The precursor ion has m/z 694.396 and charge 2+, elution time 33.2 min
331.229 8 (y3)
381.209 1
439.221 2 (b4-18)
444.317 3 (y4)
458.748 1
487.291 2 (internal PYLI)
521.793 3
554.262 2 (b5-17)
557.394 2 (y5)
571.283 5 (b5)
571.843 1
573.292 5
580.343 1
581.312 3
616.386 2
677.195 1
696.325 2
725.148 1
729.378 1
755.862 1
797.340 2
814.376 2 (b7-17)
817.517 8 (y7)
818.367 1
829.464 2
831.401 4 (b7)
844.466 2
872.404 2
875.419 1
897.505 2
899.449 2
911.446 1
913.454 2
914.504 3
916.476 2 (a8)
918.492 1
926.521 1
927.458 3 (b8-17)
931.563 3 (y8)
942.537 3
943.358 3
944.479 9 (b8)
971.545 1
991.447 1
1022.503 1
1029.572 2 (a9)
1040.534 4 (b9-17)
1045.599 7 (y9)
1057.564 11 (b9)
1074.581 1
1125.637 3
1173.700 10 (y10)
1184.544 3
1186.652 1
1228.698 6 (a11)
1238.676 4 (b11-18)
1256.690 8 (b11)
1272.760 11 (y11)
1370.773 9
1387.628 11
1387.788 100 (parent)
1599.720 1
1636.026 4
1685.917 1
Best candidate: DVKNNPYLIKAL
Certainty: 99%
Modified residues: none | Calculated monoisotopic mass: 1386.7871 Da | Matched intensity: 70% | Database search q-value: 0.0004 | Organism: Homo sapiens | Measured neutral mass: 1386.777 Da | Order not fixed by the main ion series: P6-Y7, K10-A11

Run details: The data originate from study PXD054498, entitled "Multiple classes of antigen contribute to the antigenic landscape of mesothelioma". Material from Homo sapiens was analysed. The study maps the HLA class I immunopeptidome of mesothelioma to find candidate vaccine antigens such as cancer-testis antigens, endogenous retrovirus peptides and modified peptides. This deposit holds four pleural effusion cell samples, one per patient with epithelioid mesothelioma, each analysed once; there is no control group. Conditions of this sample: material: pleural effusion cells; clinical group: epithelioid malignant pleural mesothelioma; extract: HLA class I peptides (W6/32 immunoprecipitation). These are peptides measured without any protease digest. The measurements were made on Bruker Daltonics timsTOF series.